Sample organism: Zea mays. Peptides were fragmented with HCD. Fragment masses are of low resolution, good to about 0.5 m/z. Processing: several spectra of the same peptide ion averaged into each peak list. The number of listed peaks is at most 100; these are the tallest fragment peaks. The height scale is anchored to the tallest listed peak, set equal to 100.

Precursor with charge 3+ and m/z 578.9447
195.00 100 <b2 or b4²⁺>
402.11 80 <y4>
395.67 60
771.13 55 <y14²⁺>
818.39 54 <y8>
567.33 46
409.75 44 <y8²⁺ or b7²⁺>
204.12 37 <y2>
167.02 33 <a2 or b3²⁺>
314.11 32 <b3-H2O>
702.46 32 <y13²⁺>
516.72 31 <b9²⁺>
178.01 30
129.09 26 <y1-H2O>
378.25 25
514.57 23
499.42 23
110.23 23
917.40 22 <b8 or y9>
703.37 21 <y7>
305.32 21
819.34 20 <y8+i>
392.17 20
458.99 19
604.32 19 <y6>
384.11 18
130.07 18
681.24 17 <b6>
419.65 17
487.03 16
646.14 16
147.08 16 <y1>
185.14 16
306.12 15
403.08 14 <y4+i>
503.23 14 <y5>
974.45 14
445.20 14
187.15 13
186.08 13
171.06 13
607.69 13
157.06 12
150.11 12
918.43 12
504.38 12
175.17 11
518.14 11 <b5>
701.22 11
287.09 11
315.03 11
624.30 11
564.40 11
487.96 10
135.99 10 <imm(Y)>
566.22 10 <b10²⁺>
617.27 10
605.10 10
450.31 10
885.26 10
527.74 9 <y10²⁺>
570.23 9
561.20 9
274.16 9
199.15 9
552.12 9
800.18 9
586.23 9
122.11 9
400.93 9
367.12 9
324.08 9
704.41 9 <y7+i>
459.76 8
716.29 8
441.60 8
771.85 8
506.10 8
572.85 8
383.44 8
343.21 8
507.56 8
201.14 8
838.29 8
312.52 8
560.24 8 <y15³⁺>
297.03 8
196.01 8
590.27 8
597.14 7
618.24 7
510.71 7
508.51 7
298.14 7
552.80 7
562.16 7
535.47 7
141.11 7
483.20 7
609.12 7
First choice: GHHGEYHVDVTTPTGK, probability 99%
Formula: C75H111N23O25
Monoisotopic mass: 1733.8121 Da
Share of listed intensity explained: 43%
Backbone bonds with an ion: 12 of 15